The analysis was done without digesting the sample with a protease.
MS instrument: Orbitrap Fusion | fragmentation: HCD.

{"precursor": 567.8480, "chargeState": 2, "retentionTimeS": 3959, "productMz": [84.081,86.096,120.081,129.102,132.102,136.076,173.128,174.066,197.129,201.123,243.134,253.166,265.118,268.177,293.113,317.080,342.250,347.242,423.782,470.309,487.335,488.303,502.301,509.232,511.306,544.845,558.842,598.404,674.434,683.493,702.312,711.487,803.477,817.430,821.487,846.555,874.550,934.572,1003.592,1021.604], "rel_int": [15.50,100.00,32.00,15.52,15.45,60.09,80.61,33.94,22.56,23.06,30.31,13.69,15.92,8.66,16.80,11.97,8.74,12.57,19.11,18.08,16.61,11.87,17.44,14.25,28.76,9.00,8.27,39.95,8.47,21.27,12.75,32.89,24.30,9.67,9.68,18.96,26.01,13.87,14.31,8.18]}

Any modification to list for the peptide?
No reportable modification.

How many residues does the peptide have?
Length: 9 residues.

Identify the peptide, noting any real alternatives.
SLLRKIYEI
Probability correct: 95%
Competing matches: nothing close

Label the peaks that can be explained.
mz,ion
86.10,imm(L/I)
173.13,a(2)
136.08,imm(Y)
598.40,b(5)
711.49,b(6)
243.13,y(2)-H2O
874.55,b(7)
803.48,y(6)-H2O
201.12,b(2)
683.49,a(6)
846.56,a(7)
470.31,b(4)
502.30,b(8)^2
293.11,internal YE
265.12,internal YE-CO
84.08,imm(K-NH3)
132.10,y(1)
1003.59,b(8)
934.57,y(7)
347.24,b(6)-H2O^2
821.49,y(6)
558.84,precursor-H2O^2